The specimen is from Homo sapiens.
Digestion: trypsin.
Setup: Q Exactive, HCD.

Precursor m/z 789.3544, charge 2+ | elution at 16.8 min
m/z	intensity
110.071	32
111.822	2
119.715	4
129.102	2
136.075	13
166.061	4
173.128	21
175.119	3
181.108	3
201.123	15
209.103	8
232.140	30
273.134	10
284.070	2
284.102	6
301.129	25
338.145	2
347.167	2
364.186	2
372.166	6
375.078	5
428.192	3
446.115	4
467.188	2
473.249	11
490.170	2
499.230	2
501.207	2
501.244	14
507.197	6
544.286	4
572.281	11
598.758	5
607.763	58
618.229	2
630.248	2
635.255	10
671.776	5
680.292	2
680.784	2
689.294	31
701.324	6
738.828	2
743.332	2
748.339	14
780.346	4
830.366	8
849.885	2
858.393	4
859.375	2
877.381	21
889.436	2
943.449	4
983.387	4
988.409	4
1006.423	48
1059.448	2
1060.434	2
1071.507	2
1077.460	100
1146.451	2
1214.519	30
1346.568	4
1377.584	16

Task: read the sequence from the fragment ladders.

Precursor neutral mass is 1576.694 Da (m/z 789.3544, charge state 2+).

y ions, from the C-terminus, starting at water plus a proton (19.018):
y1 175.119: +156.101 = R
y2 232.140: +57.021 = G
y3 347.167: +115.027 = tentatively D
y4 507.197: +160.030 = C(+57.02)
y5 635.255: +128.058 = Q
y6 748.339: +113.084 = L/I
y7 877.381: +129.042 = E
y8 1006.423: +129.042 = E
y9 1077.460: +71.037 = A
y10 1214.519: +137.059 = H
y11 1377.584: +163.065 = Y
Whole peptide (MH+) minus the last y ion: 200.12 = a gap, perhaps L/I + S, or T + V

From a start of one proton (1.007), the b ions read from the N-terminal end:
b2 201.123: +200.116 = a gap, perhaps L/I + S, or T + V
b3 364.186: +163.063 = Y
b4 501.244: +137.058 = H
b5 572.281: +71.037 = A
b6 701.324: +129.043 = E
b7 830.366: +129.042 = E
b8 943.449: +113.083 = L/I
b9 1071.507: +128.058 = Q
b11 1346.568: +275.061 = a gap, perhaps C(+57.02) + D
Beyond the last b ion, up to the whole peptide (MH+, less water): 213.12 = a gap, perhaps G + R, or N + V

Result: [200.116]YHAEELQC(cam)[115.027]GR, incomplete where a mass is shown. Mass does not tell L from I, so L stands for either.

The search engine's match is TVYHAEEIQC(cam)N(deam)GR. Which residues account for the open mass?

200.116 Da is TV, whose residues add up to 200.116.
115.027 Da is N(deam), whose residues add up to 115.027.
Peptide mass: 1576.694 Da (calculated).

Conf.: 0.99
Annotated peaks: 110.071 (Imm-H), 136.075 (Imm-Y), 173.128 (a2), 175.119 (y1), 181.108 (int HA-CO), 201.123 (b2), 209.103 (int HA), 232.140 (y2), 273.134 (int YH-CO), 301.129 (int YH), 338.145 (int HAE), 347.167 (y3), 364.186 (b3), 372.166 (int YHA), 467.188 (int HAEE), 473.249 (a4), 490.170 (y4-NH3), 501.207 (int YHAE), 501.244 (b4), 507.197 (y4), 544.286 (a5), 572.281 (b5), 598.758 (y10-H2O++), 607.763 (y10++), 618.229 (y5-NH3), 635.255 (y5), 680.292 (y11-H2O++), 680.784 (y11-NH3++), 689.294 (y11++), 701.324 (b6), 738.828 (y12++), 748.339 (y6), 780.346 (precursor-H2O++), 830.366 (b7), 859.375 (y7-H2O), 877.381 (y7), 943.449 (b8), 988.409 (y8-H2O), 1006.423 (y8), 1059.448 (y9-H2O), 1060.434 (y9-NH3), 1071.507 (b9), 1077.460 (y9), 1214.519 (y10), 1346.568 (b11), 1377.584 (y11)